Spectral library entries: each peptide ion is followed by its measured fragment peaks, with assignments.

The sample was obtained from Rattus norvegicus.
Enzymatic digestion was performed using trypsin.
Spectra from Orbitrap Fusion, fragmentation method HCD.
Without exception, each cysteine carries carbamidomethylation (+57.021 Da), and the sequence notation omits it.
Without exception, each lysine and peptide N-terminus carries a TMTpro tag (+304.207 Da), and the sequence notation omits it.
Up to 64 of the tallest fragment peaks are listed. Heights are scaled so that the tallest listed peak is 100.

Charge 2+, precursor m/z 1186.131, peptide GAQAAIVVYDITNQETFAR
173.498, 7
175.119, 39 (y1)
230.170, 34
232.177, 8
233.180, 12
246.156, 7 (y2)
305.214, 25 (cleaved tag)
334.241, 5 (a1)
348.256, 12
352.206, 7
362.236, 43 (b1)
375.248, 6
376.251, 30
393.224, 6 (y3)
405.278, 16 (a2)
408.748, 5
433.273, 47 (b2)
450.299, 9
451.320, 10
458.283, 12
494.272, 22 (y4)
508.267, 29
511.319, 7
533.336, 20 (a3)
539.315, 38
561.331, 68 (b3)
604.373, 16 (a4)
623.293, 7
624.404, 6
632.368, 64 (b4)
652.399, 20
675.410, 12 (a5)
703.405, 100 (b5)
723.436, 13
751.373, 6 (y6)
788.494, 10 (a6)
816.490, 63 (b6)
824.483, 5
848.390, 5 (y7-NH3)
865.415, 7 (y7)
915.557, 35 (b7)
954.431, 6
966.463, 9 (y8)
967.466, 10 (y8 13C)
1014.626, 14 (b8)
1079.547, 51 (y9)
1177.625, 5 (p-NH3++)
1178.118, 8 (p-NH3++ 13C)
1194.575, 11 (y10)
1292.717, 6 (b10)
1293.719, 7 (b10 13C)
1357.637, 13 (y11)
1358.640, 20 (y11 13C)
1364.648, 6
1421.669, 13
1456.706, 12 (y12)
1457.708, 21 (y12 13C)
1555.773, 13 (y13)
1556.776, 24 (y13 13C)
1650.775, 6
1669.860, 16
1721.811, 8
1740.898, 14
1811.937, 12
Confidence: confident

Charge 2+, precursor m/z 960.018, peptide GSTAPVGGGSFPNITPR
173.498, 25
173.503, 11
175.119, 11 (y1)
212.103, 17 (int. PN)
230.170, 29
232.177, 6
233.180, 10
255.145, 20 (y2-NH3)
272.172, 20 (y2)
305.214, 14 (cleaved tag)
325.187, 16 (int. PNI)
329.193, 5
356.192, 6 (y3-NH3)
362.236, 33 (b1)
373.219, 15 (y3)
376.252, 9
408.224, 7
421.273, 10 (a2)
426.234, 11 (int. PNIT)
449.268, 25 (b2)
486.302, 7 (y4)
489.335, 12
506.289, 10
522.320, 12 (a3)
532.304, 7 (b3-H2O)
549.331, 6
550.315, 63 (b3)
577.326, 9
583.319, 6 (y5-NH3)
584.282, 5
593.357, 28 (a4)
603.342, 12 (b4-H2O)
621.352, 95 (b4)
680.370, 6 (y6-NH3)
697.399, 23 (y6)
708.402, 12
789.477, 6 (a6)
817.473, 17 (b6)
844.468, 6 (y7)
938.505, 22
951.514, 16
1045.541, 5 (y10)
1046.545, 5 (y10 13C)
1076.575, 7
1102.562, 16 (y11)
1103.565, 31
1222.640, 10 (b11)
1255.660, 6
1281.672, 6
1298.684, 32 (y13)
1299.687, 100
1370.723, 25
1471.770, 18
1558.801, 10
1690.872, 10
1715.871, 7
1719.878, 7
1721.893, 6
1741.879, 6
1745.890, 9
1758.895, 34
1759.895, 62
1762.908, 44
1763.909, 55
Confidence: confident

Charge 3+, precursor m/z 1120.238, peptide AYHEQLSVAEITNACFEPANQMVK
120.081, 6 (imm(F))
169.097, 6 (int. PA)
173.499, 19
216.098, 7 (int. TN)
230.170, 14
233.180, 7
243.109, 8 (int. NQ)
280.111, 9
283.140, 12 (int. PAN)
287.135, 9 (int. TNA)
300.167, 6
305.214, 15 (cleaved tag)
338.690, 10 (b3++)
376.251, 19 (b1)
388.288, 9
394.172, 8
403.212, 27 (b4++)
411.199, 17 (int. PANQ)
411.725, 9
418.298, 16
437.149, 7 (int. CFE)
451.320, 100 (y1)
453.243, 14
467.241, 81 (b5++)
509.785, 13
523.783, 64 (b6++)
539.315, 22 (b2)
542.239, 9 (int. PANQM)
546.314, 13 (y7++)
549.783, 6
550.388, 51 (y2)
558.294, 91 (b7-H2O++)
567.299, 58 (b7++)
602.836, 10
607.828, 70 (b8-H2O++)
616.833, 12 (b8++)
648.379, 6 (a3)
652.352, 50 (b9++)
662.419, 13
676.374, 26 (b3)
681.429, 42 (y3)
702.876, 8
716.873, 79 (b10++)
773.415, 12 (b11++)
777.421, 6 (a4)
792.461, 6 (y4-NH3)
805.416, 24 (b4)
809.487, 13 (y4)
814.933, 13 (b12-H2O++)
916.480, 12 (b14++)
916.980, 17 (b14++ 13C)
923.529, 17 (y5)
933.475, 22 (b5)
994.568, 6 (y6)
1046.559, 21 (b6)
1074.595, 7 (y7-NH3)
1091.619, 58 (y7)
1115.578, 10 (b7-H2O)
1133.589, 9 (b7)
1214.647, 12 (b8-H2O)
1220.664, 8 (y8)
1232.658, 9 (b8)
1303.696, 8 (b9)
1432.739, 10 (b10)
Confidence: confident

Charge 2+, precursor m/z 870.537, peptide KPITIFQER
136.076, 22
159.076, 8
173.501, 20
175.119, 36 (y1)
185.092, 67
230.170, 39
232.177, 7
233.180, 12
266.114, 7
278.114, 9
288.203, 5
305.214, 32 (cleaved tag)
335.171, 7
348.257, 11
349.151, 6
353.182, 30
380.730, 13
388.288, 18
390.304, 8
416.248, 17
418.299, 20
451.320, 17
474.331, 6
497.780, 5
524.854, 8 (b4++)
533.325, 19
547.341, 9
564.404, 10
579.288, 11 (y4)
581.395, 13 (b5++)
604.336, 10
604.427, 8
661.384, 15
709.522, 9 (a1)
718.960, 7 (b7++)
732.457, 7
737.517, 41 (b1)
760.453, 27
774.542, 17
793.421, 7 (y6)
831.490, 43
862.024, 10 (p-NH3++)
965.628, 6
966.630, 9
994.553, 11
1003.557, 56 (y8)
1108.595, 24
1207.665, 11
1207.845, 7
1306.731, 6
1510.902, 11
1564.916, 5
1565.931, 7
1567.924, 14
1578.929, 32
1579.031, 6
1580.031, 9
1582.039, 7
1582.941, 21
1583.042, 8
1583.942, 41
1584.045, 10
1584.948, 100
1585.046, 10
Confidence: confident